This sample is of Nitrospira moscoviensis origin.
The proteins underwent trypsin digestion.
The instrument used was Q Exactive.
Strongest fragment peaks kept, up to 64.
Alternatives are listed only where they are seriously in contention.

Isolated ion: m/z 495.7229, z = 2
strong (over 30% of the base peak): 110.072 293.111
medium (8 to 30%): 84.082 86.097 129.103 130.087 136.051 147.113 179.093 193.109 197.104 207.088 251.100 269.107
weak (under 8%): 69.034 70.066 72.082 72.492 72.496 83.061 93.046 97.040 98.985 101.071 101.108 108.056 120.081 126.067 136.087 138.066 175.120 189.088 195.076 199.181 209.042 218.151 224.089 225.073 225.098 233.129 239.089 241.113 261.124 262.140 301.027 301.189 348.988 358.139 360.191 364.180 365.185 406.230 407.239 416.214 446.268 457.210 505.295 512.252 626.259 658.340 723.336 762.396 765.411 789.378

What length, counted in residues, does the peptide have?
Peptide length = 8 residues.

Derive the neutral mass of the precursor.
Evaluating 2 × (m/z − 1.00728) gives 989.431 Da.

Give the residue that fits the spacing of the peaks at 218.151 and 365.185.
The separation is 147.034, consistent with methionine (M) with oxidation at residue mass 147.035.

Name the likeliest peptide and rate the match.
1. HMLEDM[Oxidation]AK: 98%

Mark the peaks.
y_1 +K 147.113; y_2 +A 218.151; y_3 +M[Oxidation] 365.185; b_2 +HM 269.107; b_5 +LED 626.259; y_1-H2O 129.103; y_1-NH3 130.087; y_3-CH4SO 301.189; y_4-CH4SO 416.214; y_6-CH4SO 658.340; y_7-CH4SO 789.378; b_2-H2O 251.100; b_3-H2O 364.180; a_2 241.113; immonium K-NH3 84.082; immonium L/I 86.097; immonium K 101.108; immonium H 110.072

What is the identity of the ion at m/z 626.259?
Identity of m/z 626.259: b_5 - the first 5 residues (HMLED), charge 1+.